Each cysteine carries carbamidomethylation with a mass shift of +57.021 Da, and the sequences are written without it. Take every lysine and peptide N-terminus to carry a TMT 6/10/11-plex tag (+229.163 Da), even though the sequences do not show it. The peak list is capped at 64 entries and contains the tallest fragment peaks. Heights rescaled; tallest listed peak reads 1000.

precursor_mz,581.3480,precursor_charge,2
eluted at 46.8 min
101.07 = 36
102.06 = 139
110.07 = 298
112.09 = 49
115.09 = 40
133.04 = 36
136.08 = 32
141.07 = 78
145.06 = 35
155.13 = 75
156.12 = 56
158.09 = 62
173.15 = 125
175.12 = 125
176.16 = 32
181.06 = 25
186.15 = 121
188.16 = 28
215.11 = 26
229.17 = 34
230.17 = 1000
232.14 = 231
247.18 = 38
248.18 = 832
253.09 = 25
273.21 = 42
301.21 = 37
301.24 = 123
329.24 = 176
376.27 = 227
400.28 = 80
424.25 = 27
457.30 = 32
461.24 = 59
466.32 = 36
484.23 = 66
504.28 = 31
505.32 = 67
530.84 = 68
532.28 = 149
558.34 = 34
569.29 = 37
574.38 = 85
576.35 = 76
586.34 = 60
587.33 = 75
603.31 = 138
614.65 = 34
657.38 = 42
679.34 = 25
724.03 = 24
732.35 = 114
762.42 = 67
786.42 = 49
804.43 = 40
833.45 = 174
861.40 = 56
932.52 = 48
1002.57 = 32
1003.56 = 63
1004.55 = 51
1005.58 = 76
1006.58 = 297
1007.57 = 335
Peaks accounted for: intact tag 230.17; y1 376.27; b1 329.24; y6 833.45; imm(E) 102.06; a1 301.24; b2 400.28; y3 576.35; y2 505.32; y5 762.42; b4 586.34; b6 786.42; b5 657.38; y3-H2O 558.34; b3 457.30
Possible peptides: {"VAGEAEK": "99%"}
Modified residues: only the fixed ones
Chemical formula: C45[13C]8H90N10[15N]2O16
Calculated monoisotopic mass: 1160.6807 Da
Explained intensity: 34%
Organism: Canis lupus
Observed mass: 1160.681 Da
Order not shown by the fragments: none

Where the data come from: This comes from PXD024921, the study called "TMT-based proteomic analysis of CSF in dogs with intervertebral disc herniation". Biological source: Canis lupus familiaris. Recorded for this sample: material: cerebrospinal fluid; multiplexed groups: intervertebral disc herniation and healthy control, with pooled internal standard. Enzyme: trypsin. Instrument used: Q Exactive Plus.